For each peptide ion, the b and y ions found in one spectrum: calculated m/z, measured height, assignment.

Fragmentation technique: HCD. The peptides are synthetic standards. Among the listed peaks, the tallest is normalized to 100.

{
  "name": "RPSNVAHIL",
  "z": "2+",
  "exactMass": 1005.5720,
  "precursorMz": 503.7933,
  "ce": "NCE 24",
  "peakList": [[132.102,1,"y1"],[245.186,7,"y2"],[254.161,1,"b2"],[277.656,1,"b5(2+)"],[313.174,1,"b6(2+)"],[381.704,100,"b7(2+)"],[438.246,63,"b8(2+)"],[453.282,1,"y4"],[455.236,1,"b4"],[554.305,2,"b5"],[625.342,17,"b6"],[753.425,1,"y7"],[762.401,20,"b7"],[850.478,1,"y8"]]
}

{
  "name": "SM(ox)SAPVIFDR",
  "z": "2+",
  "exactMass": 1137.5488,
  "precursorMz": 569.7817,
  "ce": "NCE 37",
  "peakList": [[175.119,31,"y1"],[235.075,32,"b2"],[290.146,3,"y2"],[322.107,15,"b3"],[373.713,4,"y6(2+)"],[393.144,1,"b4"],[437.214,9,"y3"],[550.298,12,"y4"],[649.367,6,"y5"],[746.420,100,"y6"],[817.457,15,"y7"],[904.489,53,"y8"]]
}

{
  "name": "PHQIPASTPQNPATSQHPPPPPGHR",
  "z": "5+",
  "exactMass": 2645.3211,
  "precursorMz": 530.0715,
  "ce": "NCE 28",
  "peakList": [[175.119,16,"y1"],[235.119,25,"b2"],[287.161,23,"b5(2+)"],[322.679,12,"b6(2+)"],[330.682,8,"y6(2+)"],[363.178,22,"b3"],[366.195,9,"b7(2+)"],[369.199,9,"y3"],[379.209,21,"y7(2+)"],[402.876,5,"y11(3+)"],[416.719,9,"b8(2+)"],[427.735,69,"y8(2+)"],[460.237,10,"y13(3+)"],[466.252,100,"y4"],[476.262,63,"b4"],[492.588,57,"y14(3+)"],[496.265,12,"y9(2+)"],[529.275,12,"b10(2+)"],[530.603,79,"y15(3+)"],[563.305,22,"y5"],[573.314,6,"b5"],[586.296,28,"b11(2+)"],[603.810,22,"y11(2+)"],[605.640,94,"y17(3+)"],[644.352,36,"b6"],[654.334,82,"y12(2+)"],[660.358,36,"y6"],[668.333,14,"y19(3+)"],[689.852,19,"y13(2+)"],[738.379,52,"y14(2+)"],[757.410,16,"y7"],[795.400,37,"y15(2+)"],[832.431,32,"b8"],[854.463,42,"y8"],[859.430,9,"y16(2+)"]]
}

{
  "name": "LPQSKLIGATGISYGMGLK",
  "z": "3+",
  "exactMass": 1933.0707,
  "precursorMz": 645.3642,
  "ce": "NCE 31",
  "peakList": [[147.113,12,"y1"],[211.144,10,"b2"],[260.197,5,"y2"],[317.218,11,"y3"],[334.211,2,"b6(2+)"],[339.203,4,"b3"],[448.259,7,"y4"],[505.280,30,"y5"],[513.768,5,"y10(2+)"],[533.816,8,"b11(2+)"],[554.330,12,"b5"],[667.414,14,"b6"],[668.344,21,"y6"],[754.929,2,"y15(2+)"],[755.376,100,"y7"],[780.498,7,"b7"],[798.445,7,"y16(2+)"],[837.519,5,"b8"],[862.474,8,"y17(2+)"],[868.460,24,"y8"],[908.556,7,"b9"],[911.001,12,"y18(2+)"],[925.481,47,"y9"],[1026.529,20,"y10"],[1066.625,9,"b11"],[1097.566,5,"y11"],[1154.587,22,"y12"],[1267.672,2,"y13"]]
}

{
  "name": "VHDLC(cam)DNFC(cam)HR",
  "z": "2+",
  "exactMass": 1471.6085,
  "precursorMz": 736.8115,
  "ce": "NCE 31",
  "peakList": [[175.119,9,"y1"],[237.135,62,"b2"],[312.178,5,"y2"],[352.162,42,"b3"],[472.209,5,"y3"],[618.748,6,"y9(2+)"],[687.277,74,"y10(2+)"],[733.320,23,"y5"],[848.347,9,"y6"],[1008.377,40,"y7"],[1121.462,31,"y8"],[1236.488,100,"y9"]]
}

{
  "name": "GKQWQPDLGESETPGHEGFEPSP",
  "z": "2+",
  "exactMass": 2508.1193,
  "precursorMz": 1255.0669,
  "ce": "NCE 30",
  "peakList": [[116.071,8,"y1"],[186.124,32,"b2"],[203.103,29,"y2"],[300.155,58,"y3"],[314.182,41,"b3"],[500.262,37,"b4"],[628.320,67,"b5"],[840.400,20,"b7"],[874.405,22,"b16(2+)"],[953.484,18,"b8"],[1040.972,17,"b19(2+)"],[1053.464,100,"y10"],[1105.493,51,"b20(2+)"],[1881.814,64,"y18"]]
}

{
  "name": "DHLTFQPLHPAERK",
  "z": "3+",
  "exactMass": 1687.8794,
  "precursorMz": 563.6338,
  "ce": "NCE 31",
  "peakList": [[147.113,3,"y1"],[253.093,94,"b2"],[300.677,10,"y5(2+)"],[303.214,4,"y2"],[366.177,31,"b3"],[369.206,16,"y6(2+)"],[371.680,9,"b6(2+)"],[420.206,5,"b7(2+)"],[432.257,1,"y3"],[467.225,8,"b4"],[474.275,22,"y8(2+)"],[503.294,4,"y4"],[538.304,5,"y9(2+)"],[545.277,10,"b9(2+)"],[600.346,100,"y5"],[611.838,13,"y10(2+)"],[614.293,5,"b5"],[662.362,47,"y11(2+)"],[718.904,45,"y12(2+)"],[737.405,27,"y6"],[742.352,29,"b6"],[839.405,1,"b7"],[850.489,4,"y7"],[947.542,38,"y8"],[952.489,14,"b8"],[1075.601,2,"y9"]]
}

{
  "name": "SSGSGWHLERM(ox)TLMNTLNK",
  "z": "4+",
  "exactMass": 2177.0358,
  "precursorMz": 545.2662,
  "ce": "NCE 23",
  "peakList": [[147.113,1,"y1"],[175.071,16,"b2"],[261.156,3,"y2"],[539.613,6,"y13(3+)"],[541.273,38,"y9(2+)"],[620.647,5,"y15(3+)"],[649.657,7,"y16(3+)"],[668.664,100,"y17(3+)"],[683.844,2,"y11(2+)"],[697.675,32,"y18(3+)"],[740.387,5,"y12(2+)"],[808.916,4,"y13(2+)"],[930.466,1,"y15(2+)"]]
}

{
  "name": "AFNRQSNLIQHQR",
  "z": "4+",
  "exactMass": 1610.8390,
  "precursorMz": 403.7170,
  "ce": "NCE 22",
  "peakList": [[175.119,12,"y1"],[219.113,8,"b2"],[220.622,3,"y3(2+)"],[284.651,2,"y4(2+)"],[303.178,5,"y2"],[309.161,2,"b5(2+)"],[341.193,7,"y5(2+)"],[375.204,2,"y9(3+)"],[397.735,7,"y6(2+)"],[427.237,2,"y10(3+)"],[440.236,11,"y3"],[454.757,5,"y7(2+)"],[465.252,100,"y11(3+)"],[466.241,5,"b8(2+)"],[498.273,6,"y8(2+)"],[514.275,58,"y12(3+)"],[562.302,3,"y9(2+)"],[568.295,22,"y4"],[681.379,5,"y5"],[704.347,2,"b6"]]
}

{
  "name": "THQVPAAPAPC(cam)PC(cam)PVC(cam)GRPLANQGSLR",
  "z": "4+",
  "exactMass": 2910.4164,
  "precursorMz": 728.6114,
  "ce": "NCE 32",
  "peakList": [[175.119,4,"y1"],[239.114,7,"b2"],[282.150,1,"b5(2+)"],[353.188,5,"b7(2+)"],[367.172,11,"b3"],[401.714,6,"b8(2+)"],[437.233,2,"b9(2+)"],[466.241,23,"b4"],[508.940,1,"y14(3+)"],[562.284,1,"y15(3+)"],[563.294,1,"b5"],[584.831,1,"y11(2+)"],[594.635,8,"y16(3+)"],[634.331,7,"b6"],[647.978,4,"y17(3+)"],[664.846,3,"y12(2+)"],[674.358,1,"y6"],[680.329,12,"y18(3+)"],[705.368,31,"b7"],[714.380,1,"y13(2+)"],[723.017,2,"b20(3+)"],[736.359,1,"y20(3+)"],[745.395,1,"y7"],[762.907,35,"y14(2+)"],[802.421,1,"b8"],[842.922,5,"y15(2+)"],[873.458,17,"b9"],[891.449,100,"y16(2+)"],[955.532,3,"y9"],[971.464,9,"y17(2+)"],[1019.990,40,"y18(2+)"],[1055.509,3,"y19(2+)"],[1104.035,2,"y20(2+)"],[1130.541,2,"b11"]]
}

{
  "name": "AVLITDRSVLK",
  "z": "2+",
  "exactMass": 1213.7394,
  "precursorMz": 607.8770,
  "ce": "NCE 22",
  "peakList": [[147.113,42,"y1"],[171.113,18,"b2"],[260.197,43,"y2"],[284.197,56,"b3"],[397.281,14,"b4"],[522.824,100,"y9(2+)"],[572.358,12,"y10(2+)"],[602.398,78,"y5"],[613.356,43,"b6"],[717.425,46,"y6"],[818.473,63,"y7"],[931.557,56,"y8"],[955.557,64,"b9"],[1044.641,16,"y9"],[1068.641,92,"b10"]]
}

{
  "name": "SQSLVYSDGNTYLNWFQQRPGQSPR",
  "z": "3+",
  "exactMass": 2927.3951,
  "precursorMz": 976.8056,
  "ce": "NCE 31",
  "peakList": [[175.119,8,"y1"],[216.098,47,"b2"],[272.172,4,"y2"],[303.130,29,"b3"],[359.204,2,"y3"],[416.214,12,"b4"],[463.252,3,"y8(2+)"],[515.282,9,"b5"],[527.281,3,"y9(2+)"],[600.815,2,"y10(2+)"],[641.337,9,"y6"],[678.346,4,"b6"],[693.855,4,"y11(2+)"],[750.876,5,"y12(2+)"],[888.950,5,"y14(2+)"],[939.474,6,"y15(2+)"],[996.495,5,"y16(2+)"],[1025.006,53,"y17(2+)"],[1082.520,20,"y18(2+)"],[1126.036,53,"y19(2+)"],[1207.567,100,"y20(2+)"],[1257.101,43,"y21(2+)"],[1313.643,8,"y22(2+)"],[1357.160,21,"y23(2+)"]]
}

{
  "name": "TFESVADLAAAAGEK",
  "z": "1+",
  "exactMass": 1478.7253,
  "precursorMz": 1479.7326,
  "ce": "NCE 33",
  "peakList": [[147.113,11,"y1"],[249.123,36,"b2"],[276.155,12,"y2"],[333.177,44,"y3"],[378.166,34,"b3"],[404.214,61,"y4"],[465.198,42,"b4"],[475.251,93,"y5"],[546.288,100,"y6"],[564.266,16,"b5"],[617.325,89,"y7"],[635.304,11,"b6"],[730.409,62,"y8"],[750.330,43,"b7"],[845.436,48,"y9"],[863.415,22,"b8"],[916.473,69,"y10"],[934.452,15,"b9"],[1005.489,10,"b10"],[1102.574,23,"y12"]]
}

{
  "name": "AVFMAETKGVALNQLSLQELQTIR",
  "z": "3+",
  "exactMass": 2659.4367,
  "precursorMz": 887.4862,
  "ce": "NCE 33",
  "peakList": [[171.113,21,"b2"],[175.119,28,"y1"],[288.203,7,"y2"],[318.181,37,"b3"],[389.251,20,"y3"],[444.251,2,"y7(2+)"],[449.222,6,"b4"],[468.236,2,"b9(2+)"],[517.309,21,"y4"],[517.771,2,"b10(2+)"],[520.259,8,"b5"],[553.289,4,"b11(2+)"],[630.393,30,"y5"],[649.301,5,"b6"],[666.853,2,"b13(2+)"],[730.882,10,"b14(2+)"],[750.349,6,"b7"],[759.436,33,"y6"],[787.424,3,"b15(2+)"],[878.444,3,"b8"],[887.482,100,"b17(2+)"],[887.495,100,"y7"],[935.466,12,"b9"],[1000.579,30,"y8"],[1034.534,15,"b10"],[1072.575,2,"b20(2+)"],[1087.611,86,"y9"],[1105.571,11,"b11"],[1200.695,25,"y10"],[1218.655,6,"b12"],[1328.753,7,"y11"],[1332.698,6,"b13"],[1442.796,6,"y12"],[1460.757,3,"b14"],[1555.880,3,"y13"],[1626.917,4,"y14"]]
}